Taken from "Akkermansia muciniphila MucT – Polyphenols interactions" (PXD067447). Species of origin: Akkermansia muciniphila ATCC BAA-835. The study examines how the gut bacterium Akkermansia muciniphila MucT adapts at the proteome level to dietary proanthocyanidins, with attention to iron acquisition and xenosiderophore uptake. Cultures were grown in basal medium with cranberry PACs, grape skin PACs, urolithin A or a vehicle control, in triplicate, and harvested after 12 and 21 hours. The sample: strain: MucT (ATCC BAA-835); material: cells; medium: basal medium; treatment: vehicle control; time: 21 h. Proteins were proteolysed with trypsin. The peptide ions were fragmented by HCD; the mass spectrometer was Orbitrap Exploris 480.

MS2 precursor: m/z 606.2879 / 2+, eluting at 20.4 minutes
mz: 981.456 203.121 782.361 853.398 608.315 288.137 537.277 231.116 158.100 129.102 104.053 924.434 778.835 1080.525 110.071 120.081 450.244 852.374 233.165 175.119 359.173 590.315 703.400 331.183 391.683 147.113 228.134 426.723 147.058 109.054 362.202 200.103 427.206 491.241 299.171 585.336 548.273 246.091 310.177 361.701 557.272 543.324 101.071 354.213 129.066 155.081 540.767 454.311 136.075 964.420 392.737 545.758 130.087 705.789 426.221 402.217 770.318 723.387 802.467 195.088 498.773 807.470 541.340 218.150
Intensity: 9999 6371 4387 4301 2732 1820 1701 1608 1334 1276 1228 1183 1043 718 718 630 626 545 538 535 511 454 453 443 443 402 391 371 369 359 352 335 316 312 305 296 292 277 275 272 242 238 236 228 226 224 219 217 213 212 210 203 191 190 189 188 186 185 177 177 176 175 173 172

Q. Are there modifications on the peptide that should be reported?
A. Yes, it has propionamide on C6.

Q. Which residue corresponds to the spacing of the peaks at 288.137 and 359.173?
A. The separation is 71.036, consistent with alanine (A) at residue mass 71.037.

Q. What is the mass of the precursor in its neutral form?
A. Neutral mass: 1210.561 Da; formula: (m/z − 1.00728) × 2.

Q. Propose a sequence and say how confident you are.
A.
- MVGAAC[Propionamide]ASGAFR: 90%

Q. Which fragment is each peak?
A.
981.46: y10
203.12: a2
782.36: y7
853.40: y8
608.32: y6
288.14: b3
537.28: y5
231.12: b2
104.05: immonium M
924.43: y9
1080.53: y11
120.08: immonium F
450.24: y4
175.12: y1
359.17: b4
391.68: y7++
228.13: VGA internal
200.10: GAA internal
427.21: y8++
299.17: VGAA internal
246.09: AC[Propionamide] internal
101.07: GA-CO internal
129.07: GA internal
540.77: y11++

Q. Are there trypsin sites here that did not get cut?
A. Zero.

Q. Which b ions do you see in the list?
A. b2, b3 and b4.

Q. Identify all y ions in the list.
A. y1, y4, y5, y6, y7, y8, y9, y10 and y11.

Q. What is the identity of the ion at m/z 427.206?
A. The ion at m/z 427.206 is y8++, corresponding to the last 8 residues (ACASGAFR), charge 2+.